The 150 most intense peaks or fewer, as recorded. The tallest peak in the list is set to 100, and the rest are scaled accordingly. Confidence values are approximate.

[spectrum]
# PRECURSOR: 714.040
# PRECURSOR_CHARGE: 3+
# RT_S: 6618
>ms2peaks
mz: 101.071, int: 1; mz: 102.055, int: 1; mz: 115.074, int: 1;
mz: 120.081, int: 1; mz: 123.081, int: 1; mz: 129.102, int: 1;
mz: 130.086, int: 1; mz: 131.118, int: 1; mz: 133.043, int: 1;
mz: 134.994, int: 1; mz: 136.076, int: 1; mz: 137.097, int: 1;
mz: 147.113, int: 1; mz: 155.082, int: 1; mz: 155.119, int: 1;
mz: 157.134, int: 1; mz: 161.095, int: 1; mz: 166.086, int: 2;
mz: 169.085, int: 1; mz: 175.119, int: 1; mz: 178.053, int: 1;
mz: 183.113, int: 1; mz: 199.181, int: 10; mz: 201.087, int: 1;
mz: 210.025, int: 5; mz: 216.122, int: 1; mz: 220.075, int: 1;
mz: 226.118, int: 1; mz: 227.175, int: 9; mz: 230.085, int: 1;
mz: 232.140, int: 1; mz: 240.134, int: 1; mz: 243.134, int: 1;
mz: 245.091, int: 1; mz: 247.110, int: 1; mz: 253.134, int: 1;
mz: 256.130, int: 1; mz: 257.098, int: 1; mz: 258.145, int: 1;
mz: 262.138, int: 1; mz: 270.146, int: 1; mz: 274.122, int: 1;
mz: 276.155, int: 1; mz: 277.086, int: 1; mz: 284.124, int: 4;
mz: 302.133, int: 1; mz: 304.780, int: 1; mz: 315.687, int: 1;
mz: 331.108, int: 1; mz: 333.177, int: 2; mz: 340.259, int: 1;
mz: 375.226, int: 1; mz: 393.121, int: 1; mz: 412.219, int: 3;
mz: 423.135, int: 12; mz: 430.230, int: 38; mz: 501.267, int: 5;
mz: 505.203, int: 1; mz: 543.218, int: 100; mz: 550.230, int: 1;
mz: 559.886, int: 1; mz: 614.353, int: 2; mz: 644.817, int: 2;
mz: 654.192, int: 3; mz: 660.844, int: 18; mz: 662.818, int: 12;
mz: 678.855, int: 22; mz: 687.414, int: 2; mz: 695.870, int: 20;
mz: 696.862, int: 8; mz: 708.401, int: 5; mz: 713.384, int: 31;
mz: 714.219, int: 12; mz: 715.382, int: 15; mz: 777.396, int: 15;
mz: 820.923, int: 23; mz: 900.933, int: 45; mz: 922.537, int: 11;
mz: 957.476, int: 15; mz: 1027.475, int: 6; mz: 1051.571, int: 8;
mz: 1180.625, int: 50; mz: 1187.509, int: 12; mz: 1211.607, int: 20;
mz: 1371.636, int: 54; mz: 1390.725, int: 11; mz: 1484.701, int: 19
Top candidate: LLIC[+57.0215]SYGAITRYDLAPGEK
How sure: 99%
Monoisotopic mass: 2139.1034 Da
Matched intensity: 31%
Bonds covered: 11 of 18
Fragment matches: 102.055 [E immonium], 129.102 [y(1)-18], 130.086 [y(1)-17], 133.043 [C(cam) immonium], 136.076 [Y immonium], 147.113 [y(1)], 199.181 [a(2)], 226.118 [internal-APG], 227.175 [b(2)], 258.145 [y(2)-18], 276.155 [y(2)], 284.124 [internal-PGE], 333.177 [y(3)], 340.259 [b(3)], 412.219 [y(4)-18], 430.230 [y(4)], 501.267 [y(5)], 614.353 [y(6)], 695.870 [y(13)^2], 777.396 [y(14)^2], 820.923 [y(15)^2], 900.933 [y(16)^2], 957.476 [y(17)^2], 1390.725 [y(13)]

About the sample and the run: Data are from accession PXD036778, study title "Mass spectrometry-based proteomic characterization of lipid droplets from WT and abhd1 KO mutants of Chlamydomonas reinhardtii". Origin (species): Chlamydomonas reinhardtii. Conditions of this sample: material: isolated lipid droplets; treatment: nitrogen starvation; genotype: abhd1-2 knockout. The proteins had been digested by trypsin. The instrument was Q Exactive HF.